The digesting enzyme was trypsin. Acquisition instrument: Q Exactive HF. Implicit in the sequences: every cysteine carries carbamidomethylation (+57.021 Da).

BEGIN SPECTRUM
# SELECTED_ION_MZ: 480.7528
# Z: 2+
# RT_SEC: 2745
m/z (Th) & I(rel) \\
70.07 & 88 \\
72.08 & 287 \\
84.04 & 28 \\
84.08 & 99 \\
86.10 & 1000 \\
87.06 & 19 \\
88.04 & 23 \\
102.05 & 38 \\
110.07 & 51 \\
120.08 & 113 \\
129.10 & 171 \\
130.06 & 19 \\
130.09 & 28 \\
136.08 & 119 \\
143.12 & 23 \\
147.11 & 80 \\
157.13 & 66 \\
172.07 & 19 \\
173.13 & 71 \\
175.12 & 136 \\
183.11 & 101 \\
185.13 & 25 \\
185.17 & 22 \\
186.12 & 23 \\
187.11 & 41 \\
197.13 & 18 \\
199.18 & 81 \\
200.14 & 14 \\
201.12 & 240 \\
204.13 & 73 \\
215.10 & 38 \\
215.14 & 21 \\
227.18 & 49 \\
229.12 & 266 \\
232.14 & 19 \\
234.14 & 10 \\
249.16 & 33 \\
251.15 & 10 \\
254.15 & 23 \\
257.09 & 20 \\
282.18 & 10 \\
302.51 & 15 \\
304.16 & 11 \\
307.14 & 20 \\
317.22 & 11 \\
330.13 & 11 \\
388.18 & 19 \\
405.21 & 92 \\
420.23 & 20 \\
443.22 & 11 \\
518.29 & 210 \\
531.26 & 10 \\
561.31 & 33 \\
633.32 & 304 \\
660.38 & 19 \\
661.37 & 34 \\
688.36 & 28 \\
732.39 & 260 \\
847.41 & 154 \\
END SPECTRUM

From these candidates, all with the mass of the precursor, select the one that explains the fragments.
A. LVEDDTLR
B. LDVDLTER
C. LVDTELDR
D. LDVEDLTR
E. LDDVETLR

The answer is B. Totals of matched b and y ions: 2 for A, 9 for B, 3 for C, 5 for D and 6 for E.

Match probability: 99%
Identified fragments:
175.12 y1
304.16 y2
405.21 y3
518.29 y4
633.32 y5
732.39 y6
847.41 y7
229.12 b2
443.22 b4
388.18 y3-NH3
201.12 a2
187.11 internal-DV-CO
197.13 internal-LT-H2O
215.10 internal-DV
215.14 internal-LT
330.13 internal-DVD
72.08 V immonium
84.04 E-H2O immonium
86.10 L/I immonium
88.04 D immonium
102.05 E immonium